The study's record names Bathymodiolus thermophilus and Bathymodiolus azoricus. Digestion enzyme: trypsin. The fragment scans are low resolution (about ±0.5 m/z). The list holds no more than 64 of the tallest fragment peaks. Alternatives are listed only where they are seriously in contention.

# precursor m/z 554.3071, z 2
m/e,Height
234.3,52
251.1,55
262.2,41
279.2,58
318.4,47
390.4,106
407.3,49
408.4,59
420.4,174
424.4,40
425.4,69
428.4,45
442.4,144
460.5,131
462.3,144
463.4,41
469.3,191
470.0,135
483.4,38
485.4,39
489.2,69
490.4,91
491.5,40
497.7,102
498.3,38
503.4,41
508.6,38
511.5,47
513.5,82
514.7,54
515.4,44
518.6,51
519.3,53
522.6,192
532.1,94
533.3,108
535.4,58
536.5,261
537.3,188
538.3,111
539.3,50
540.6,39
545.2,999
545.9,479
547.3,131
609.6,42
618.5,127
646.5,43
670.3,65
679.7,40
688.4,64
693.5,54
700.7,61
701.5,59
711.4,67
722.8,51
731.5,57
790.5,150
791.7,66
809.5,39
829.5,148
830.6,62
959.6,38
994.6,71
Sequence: LGM[+15.9949]GSLLSVSK
Confidence in the match: 0.99
Lower-ranked matches: none close
Modified residues: oxidation on M3; Molecular formula: C47H86N12O16S; Calculated monoisotopic mass: 1106.6005 Da; Precursor mass error: -0.8 ppm; Backbone bonds with an ion: 7 of 10; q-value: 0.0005; Order not fixed by the main ion series: G4-S5, S8-V9, S10-K11
What each peak is: 545.2: parent-H2O^2, 469.3: y9^2, 420.4: y4, 790.5: y8, 462.3: b5, 460.5: y9-H2O^2, 547.3: a6, 533.3: y5, 994.6: y10, 791.7: y8 13C, 670.3: b7-H2O, 688.4: b7, 234.3: y2, 318.4: b3, 515.4: y5-H2O, 646.5: y6, 463.4: b5 13C